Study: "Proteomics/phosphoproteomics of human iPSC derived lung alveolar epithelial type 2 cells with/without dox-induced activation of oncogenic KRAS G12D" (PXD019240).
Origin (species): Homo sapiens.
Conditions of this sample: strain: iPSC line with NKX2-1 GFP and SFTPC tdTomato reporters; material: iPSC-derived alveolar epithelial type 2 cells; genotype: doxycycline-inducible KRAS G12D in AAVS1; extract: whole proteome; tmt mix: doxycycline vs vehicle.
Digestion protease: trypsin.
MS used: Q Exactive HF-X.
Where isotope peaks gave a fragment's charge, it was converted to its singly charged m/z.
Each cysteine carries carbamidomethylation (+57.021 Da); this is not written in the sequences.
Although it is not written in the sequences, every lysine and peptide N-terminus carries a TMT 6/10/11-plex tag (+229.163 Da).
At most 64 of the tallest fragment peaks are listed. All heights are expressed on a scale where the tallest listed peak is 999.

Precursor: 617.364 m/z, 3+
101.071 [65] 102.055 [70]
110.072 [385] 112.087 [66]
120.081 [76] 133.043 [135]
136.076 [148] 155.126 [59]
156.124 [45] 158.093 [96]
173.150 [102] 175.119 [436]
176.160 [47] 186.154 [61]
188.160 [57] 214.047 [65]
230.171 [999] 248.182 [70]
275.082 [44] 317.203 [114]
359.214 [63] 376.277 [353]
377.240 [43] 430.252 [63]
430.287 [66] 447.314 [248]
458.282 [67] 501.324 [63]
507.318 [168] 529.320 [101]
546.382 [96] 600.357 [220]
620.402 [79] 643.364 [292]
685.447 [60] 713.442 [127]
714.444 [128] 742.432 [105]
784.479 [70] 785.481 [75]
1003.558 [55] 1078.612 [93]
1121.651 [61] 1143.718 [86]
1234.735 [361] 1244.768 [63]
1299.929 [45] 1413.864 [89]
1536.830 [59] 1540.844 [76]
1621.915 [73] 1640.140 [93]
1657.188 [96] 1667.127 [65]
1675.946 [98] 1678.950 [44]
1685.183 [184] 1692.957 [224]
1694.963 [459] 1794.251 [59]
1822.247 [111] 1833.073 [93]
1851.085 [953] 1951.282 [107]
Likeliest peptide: SLADIGKTVSSASR - 99%
Modified residues: only the fixed ones
Elemental formula: C73[13C]8H142N20[15N]2O26
Matched intensity: 26%
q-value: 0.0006
Source protein: Electrogenic sodium bicarbonate cotransporter 1 (SLC4A4, Q9Y6R1)
Protein positions: 223-236
Precursor neutral mass: 1849.070 Da
Annotation: y1 at 175.12, y9 at 1121.65, y10 at 1234.74, b1 at 317.20, b2 at 430.29, b3 at 501.32, b7 at 1143.72, b8 at 1244.77, y1-17 at 158.09, immonium R-17 at 112.09, tag ion at 230.17